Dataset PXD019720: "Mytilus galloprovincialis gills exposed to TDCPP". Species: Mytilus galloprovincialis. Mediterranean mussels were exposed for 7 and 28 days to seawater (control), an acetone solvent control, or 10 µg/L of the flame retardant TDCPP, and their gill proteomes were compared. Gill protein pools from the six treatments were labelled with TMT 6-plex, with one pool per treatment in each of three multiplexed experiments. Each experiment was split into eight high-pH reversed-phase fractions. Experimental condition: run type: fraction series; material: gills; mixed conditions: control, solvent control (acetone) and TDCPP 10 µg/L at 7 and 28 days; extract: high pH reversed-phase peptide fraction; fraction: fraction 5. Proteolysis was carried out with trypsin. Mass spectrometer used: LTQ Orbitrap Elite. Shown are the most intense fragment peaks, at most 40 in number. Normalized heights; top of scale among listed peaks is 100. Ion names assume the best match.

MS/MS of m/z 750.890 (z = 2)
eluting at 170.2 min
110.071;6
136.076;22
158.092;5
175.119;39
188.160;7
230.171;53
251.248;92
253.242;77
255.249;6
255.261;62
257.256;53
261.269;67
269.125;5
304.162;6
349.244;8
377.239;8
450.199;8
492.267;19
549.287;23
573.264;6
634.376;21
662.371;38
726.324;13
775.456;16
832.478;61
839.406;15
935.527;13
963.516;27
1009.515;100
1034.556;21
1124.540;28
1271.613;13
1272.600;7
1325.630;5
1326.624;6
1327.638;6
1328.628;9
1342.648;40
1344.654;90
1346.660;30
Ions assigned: 136.076: imm(Y); 158.092: y1-NH3+; 175.119: y1+; 230.171: cleaved tag; 304.162: y2+; 349.244: a1+; 377.239: b1+; 450.199: y3-NH3+; 492.267: b2+; 549.287: b3+; 634.376: a4+; 662.371: b4+; 726.324: y6+; 775.456: b5+; 832.478: b6+; 839.406: y7+; 935.527: a7+; 963.516: b7+; 1009.515: y9+; 1034.556: b8+; 1124.540: y10+
Hits:
1) [+229.1629]-FDGILGMAYER - 99%
Modifications: a TMT 6/10/11-plex tag on the N-terminus | Calculated mass: 1499.7645 Da | Intensity explained: 48% | Cleavages seen: 10 of 10 | Taxon: Mytilus galloprovincialis | Order not shown by the fragments: none